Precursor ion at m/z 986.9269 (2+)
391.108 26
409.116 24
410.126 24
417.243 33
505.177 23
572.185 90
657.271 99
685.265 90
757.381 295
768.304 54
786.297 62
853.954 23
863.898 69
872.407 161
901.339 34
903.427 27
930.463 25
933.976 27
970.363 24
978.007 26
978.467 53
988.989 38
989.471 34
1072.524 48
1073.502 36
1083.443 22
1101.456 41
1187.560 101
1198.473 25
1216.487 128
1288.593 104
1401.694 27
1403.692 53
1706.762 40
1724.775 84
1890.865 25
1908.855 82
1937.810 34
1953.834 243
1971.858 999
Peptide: M(ox)TC(cam)YLTDSLDPNELER
Confidence: high
Modified residues: oxidation on M1 and carbamidomethylation on C3
Theoretical neutral mass: 1971.8554 Da
Bonds covered: 9 of 15
Neutral mass: 1971.839 Da
Cleavage: one end was not made by the enzyme
Stretches of unproven order: M1-T2, S8-L9, P11-E13, L14-R16
Peak labels: b3-H2O = 391.108; b3 = 409.116; y3 = 417.243; b4 = 572.185; a5 = 657.271; b5 = 685.265; y6 = 757.381; b6-H2O = 768.304; y7 = 872.407; b7 = 901.339; b8-H2O = 970.363; y9 = 1072.524; b9-H2O = 1083.443; b9 = 1101.456; y10 = 1187.560; b10-H2O = 1198.473; b10 = 1216.487; y11 = 1288.593; y12 = 1401.694; y14-H2O = 1706.762; y14 = 1724.775

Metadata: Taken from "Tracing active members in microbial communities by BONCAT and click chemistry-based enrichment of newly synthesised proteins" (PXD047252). The study's record names Saccharomyces cerevisiae and Escherichia coli str. K-12 substr. W3110. The sample: extract: newly synthesised protein eluate (amino acid-blocked streptavidin beads). Proteins were subjected to digestion with trypsin. Measured on Bruker Daltonics timsTOF series.